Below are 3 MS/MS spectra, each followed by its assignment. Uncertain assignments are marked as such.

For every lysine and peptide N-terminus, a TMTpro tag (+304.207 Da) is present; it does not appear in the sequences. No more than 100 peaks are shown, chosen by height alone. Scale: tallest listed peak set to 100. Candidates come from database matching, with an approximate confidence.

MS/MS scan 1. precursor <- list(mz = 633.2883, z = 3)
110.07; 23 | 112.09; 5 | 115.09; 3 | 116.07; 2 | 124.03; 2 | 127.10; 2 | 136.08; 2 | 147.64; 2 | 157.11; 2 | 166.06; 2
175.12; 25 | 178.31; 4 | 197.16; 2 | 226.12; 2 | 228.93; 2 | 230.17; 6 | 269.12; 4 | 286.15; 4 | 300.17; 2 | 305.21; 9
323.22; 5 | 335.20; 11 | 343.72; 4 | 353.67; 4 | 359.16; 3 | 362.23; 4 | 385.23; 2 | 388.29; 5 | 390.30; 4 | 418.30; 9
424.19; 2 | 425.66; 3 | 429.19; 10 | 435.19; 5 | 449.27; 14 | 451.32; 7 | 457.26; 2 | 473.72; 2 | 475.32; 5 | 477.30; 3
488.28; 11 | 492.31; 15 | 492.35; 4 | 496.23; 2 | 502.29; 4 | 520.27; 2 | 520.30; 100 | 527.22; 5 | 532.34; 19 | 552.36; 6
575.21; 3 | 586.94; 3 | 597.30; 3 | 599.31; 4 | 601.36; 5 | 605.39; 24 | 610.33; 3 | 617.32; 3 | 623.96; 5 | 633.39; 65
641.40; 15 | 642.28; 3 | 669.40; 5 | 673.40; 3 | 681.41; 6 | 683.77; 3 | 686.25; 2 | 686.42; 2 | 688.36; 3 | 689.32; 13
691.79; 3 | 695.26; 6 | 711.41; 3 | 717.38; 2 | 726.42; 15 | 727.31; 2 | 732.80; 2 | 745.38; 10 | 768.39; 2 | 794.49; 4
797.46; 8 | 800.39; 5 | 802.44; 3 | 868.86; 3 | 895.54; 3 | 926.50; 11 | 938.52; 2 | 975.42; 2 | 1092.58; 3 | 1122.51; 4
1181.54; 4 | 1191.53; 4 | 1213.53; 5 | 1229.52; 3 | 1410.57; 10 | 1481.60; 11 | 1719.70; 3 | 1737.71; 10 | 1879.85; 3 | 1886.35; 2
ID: unidentified

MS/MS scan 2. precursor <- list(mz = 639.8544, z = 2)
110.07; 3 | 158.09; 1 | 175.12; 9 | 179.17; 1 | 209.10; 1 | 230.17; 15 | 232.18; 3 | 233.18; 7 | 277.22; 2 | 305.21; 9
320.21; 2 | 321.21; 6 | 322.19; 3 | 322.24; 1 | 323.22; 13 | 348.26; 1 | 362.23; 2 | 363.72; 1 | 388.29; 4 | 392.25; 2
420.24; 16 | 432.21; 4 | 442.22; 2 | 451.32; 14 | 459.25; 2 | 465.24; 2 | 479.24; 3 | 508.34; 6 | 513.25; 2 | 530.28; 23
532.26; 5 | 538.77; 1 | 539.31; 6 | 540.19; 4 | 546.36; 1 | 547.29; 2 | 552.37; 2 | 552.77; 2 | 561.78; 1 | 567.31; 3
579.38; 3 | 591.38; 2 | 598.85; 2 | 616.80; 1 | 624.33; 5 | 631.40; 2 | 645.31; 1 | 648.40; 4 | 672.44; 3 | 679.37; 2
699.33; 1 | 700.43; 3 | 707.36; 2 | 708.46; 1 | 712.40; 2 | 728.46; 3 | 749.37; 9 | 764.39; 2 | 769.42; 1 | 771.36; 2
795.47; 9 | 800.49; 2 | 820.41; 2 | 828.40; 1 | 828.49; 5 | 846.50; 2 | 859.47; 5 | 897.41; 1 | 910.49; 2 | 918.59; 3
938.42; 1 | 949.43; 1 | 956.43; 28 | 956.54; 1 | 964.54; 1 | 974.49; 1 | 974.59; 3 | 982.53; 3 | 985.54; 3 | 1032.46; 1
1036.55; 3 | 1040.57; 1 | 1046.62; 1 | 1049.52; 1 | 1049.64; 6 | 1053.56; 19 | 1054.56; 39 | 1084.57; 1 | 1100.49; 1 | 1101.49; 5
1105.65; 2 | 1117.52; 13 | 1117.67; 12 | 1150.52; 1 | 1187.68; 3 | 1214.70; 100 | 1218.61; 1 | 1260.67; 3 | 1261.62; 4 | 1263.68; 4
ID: no peptide assigned

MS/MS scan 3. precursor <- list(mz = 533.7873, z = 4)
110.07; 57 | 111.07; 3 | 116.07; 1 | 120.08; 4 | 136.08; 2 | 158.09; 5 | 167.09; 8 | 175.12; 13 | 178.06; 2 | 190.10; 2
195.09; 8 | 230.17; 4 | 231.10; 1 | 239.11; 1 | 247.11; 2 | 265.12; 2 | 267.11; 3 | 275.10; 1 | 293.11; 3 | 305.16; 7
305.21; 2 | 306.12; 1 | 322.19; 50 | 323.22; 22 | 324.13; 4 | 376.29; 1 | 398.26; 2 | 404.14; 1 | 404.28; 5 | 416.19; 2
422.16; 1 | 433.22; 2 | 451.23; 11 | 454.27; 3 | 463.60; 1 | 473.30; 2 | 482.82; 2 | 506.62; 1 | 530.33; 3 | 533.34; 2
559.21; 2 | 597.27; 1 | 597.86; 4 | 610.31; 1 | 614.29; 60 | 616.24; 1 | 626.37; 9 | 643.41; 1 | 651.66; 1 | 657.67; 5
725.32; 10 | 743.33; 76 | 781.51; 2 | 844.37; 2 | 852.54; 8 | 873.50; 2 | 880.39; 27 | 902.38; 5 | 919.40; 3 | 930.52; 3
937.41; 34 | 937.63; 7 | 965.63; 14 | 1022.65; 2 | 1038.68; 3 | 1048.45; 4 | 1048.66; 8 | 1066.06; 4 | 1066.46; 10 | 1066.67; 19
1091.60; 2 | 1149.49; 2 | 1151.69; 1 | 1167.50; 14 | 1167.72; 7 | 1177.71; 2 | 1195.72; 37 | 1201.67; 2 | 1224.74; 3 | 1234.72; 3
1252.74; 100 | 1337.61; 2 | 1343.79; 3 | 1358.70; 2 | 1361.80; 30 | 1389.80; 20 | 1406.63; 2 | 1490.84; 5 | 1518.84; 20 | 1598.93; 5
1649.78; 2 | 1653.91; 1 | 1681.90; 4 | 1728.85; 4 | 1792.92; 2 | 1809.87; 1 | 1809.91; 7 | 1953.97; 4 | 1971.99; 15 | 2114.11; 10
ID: no reliable match

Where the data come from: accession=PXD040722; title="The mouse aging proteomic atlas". Taxon: Mus musculus. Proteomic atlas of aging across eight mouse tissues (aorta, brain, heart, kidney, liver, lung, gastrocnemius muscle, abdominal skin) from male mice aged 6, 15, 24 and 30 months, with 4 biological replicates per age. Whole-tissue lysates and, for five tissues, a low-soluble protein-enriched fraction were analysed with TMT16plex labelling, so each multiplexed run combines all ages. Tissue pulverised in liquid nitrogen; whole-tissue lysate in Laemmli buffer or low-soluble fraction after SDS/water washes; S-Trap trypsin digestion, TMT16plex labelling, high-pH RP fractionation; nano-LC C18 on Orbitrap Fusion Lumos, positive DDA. Sample conditions: strain: C57BL/6J; genotype: wild type; mixed in run: ages 6, 15, 24 and 30 months. The proteins underwent trypsin digestion. For these measurements the instrument was Orbitrap Fusion Lumos.